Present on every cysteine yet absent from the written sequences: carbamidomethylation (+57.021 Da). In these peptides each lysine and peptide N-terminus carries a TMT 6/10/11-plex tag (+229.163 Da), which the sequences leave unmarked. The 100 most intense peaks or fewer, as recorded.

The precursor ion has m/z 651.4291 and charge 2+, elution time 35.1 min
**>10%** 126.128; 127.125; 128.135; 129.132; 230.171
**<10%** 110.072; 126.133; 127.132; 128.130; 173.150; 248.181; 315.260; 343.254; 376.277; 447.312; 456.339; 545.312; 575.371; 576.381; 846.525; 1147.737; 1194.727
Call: IITGIQAK
Estimated confidence: confident
Chemical formula: C54[13C]8H110N12[15N]2O15 | Monoisotopic mass: 1300.8484 Da | Explained intensity: 92% | Source protein: Myosin heavy chain 7-like isoform X1 (myh7l, A0AC58H620) | Protein positions: 784-791 | Stretches of unproven order: T3-I5
What each peak is:
376.277  y1
447.312  y2
575.371  y3
846.525  y6
343.254  b1
456.339  b2
315.260  a1
230.171  cleaved tag
126.128  reporter
126.133  reporter
127.125  reporter
127.132  reporter
128.130  reporter
128.135  reporter
129.132  reporter

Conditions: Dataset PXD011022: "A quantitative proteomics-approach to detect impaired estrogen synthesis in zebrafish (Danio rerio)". In terms of species, the sample is from Danio rerio. Conditions of this sample: material: liver; time: 21 days exposure. The protease used was trypsin. Instrument used: Q Exactive.